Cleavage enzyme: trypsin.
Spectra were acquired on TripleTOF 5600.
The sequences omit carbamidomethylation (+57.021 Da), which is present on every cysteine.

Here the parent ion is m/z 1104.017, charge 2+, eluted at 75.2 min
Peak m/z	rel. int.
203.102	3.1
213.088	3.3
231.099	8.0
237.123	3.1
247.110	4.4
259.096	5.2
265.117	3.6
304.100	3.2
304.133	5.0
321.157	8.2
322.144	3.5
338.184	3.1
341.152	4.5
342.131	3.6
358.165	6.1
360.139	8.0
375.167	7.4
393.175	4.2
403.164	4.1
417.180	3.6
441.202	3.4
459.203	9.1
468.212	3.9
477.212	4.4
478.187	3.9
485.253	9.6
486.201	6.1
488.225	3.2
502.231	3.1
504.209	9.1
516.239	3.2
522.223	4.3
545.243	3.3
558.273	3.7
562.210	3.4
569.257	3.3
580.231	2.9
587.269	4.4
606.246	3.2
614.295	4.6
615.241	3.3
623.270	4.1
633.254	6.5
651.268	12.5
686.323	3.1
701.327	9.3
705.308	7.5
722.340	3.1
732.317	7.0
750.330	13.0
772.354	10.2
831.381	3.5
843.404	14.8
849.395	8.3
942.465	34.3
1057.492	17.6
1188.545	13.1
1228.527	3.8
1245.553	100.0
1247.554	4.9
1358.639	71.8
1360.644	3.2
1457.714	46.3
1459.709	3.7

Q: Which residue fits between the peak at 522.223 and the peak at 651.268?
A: That is a gap of 129.045, so it matches glutamate (E) (residue mass 129.043).

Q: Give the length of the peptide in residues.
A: The peptide is 20 residues long.

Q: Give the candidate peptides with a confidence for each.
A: AGYTEEVVIGMDVAASEFYR
How sure: secure
Could also be: n/a

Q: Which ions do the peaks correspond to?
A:
  1245.553 y11
  1358.639 y12
  1457.714 y13
  942.465 y8
  1057.492 y9
  843.404 y7
  1188.545 y10
  750.330 b7
  651.268 b6
  772.354 y6
  485.253 y3
  701.327 y5
  504.209 b5-18
  849.395 b8
  321.157 y2-17
  360.139 internal TEE
  231.099 internal TE
  375.167 b4-18
  732.317 b7-18
  633.254 b6-18
  1247.554 b12-18
  614.295 y4
  247.110 internal YT-18
  522.223 b5
  393.175 b4
  403.164 internal GMDV
  623.270 y11^2
  1228.527 y11-17
  265.117 internal YT
  342.131 internal TEE-18
  417.180 internal IGMD
  831.381 b8-18
  213.088 internal TE-18
  722.340 a7
  203.102 internal TE-28
  237.123 internal YT-28
  338.184 y2